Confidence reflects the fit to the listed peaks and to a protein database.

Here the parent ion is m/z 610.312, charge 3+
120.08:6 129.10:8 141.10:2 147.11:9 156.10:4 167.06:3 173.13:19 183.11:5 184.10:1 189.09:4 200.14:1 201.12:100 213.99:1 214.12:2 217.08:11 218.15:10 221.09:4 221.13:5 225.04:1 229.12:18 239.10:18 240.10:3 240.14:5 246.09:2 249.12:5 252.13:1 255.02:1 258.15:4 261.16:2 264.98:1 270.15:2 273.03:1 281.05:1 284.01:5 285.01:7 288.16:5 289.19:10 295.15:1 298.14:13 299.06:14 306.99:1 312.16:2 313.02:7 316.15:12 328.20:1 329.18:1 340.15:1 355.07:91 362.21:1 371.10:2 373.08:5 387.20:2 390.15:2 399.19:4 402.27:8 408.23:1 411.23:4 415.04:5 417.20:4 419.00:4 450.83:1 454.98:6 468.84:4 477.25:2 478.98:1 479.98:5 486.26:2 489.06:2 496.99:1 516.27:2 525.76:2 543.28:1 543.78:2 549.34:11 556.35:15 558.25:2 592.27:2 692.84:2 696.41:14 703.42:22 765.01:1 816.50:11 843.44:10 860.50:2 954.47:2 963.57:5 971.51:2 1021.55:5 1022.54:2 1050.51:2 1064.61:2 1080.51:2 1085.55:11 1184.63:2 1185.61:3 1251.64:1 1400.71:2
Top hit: DISISEVNQM[+15.9949]FFLAAK
Confidence in the match: confident
PTMs: oxidation on M10
Elemental formula: C82H129N19O26S
Calculated mass: 1827.9077 Da
Backbone bonds with an ion: 14 of 15
Protein match: Phosphatidylinositol N-acetylglucosaminyltransferase subunit P (PIGP, P57054)
Organism: Homo sapiens
Precursor neutral mass: 1827.914 Da
Order taken from the database: D1-I2
Peaks accounted for: 147.11 y1; 218.15 y2; 289.19 y3; 402.27 y4; 549.34 y5; 696.41 y6; 843.44 y7; 971.51 y8; 486.26 y8(2+); 1085.55 y9; 543.28 y9(2+); 1184.63 y10; 1400.71 y12; 229.12 b2; 316.15 b3; 516.27 b5; 129.10 y1-H2O; 200.14 y2-H2O; 954.47 y8-NH3; 1021.55 y9-CH4SO; 298.14 b3-H2O; 411.23 b4-H2O; 201.12 a2; 288.16 a3; 390.15 internal NQM[+15.9949]; 408.23 internal FFL; 417.20 internal SISE; 120.08 immonium F

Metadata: Sample organism: Homo sapiens. Proteolysis was carried out with trypsin. Precursor fragmentation: HCD.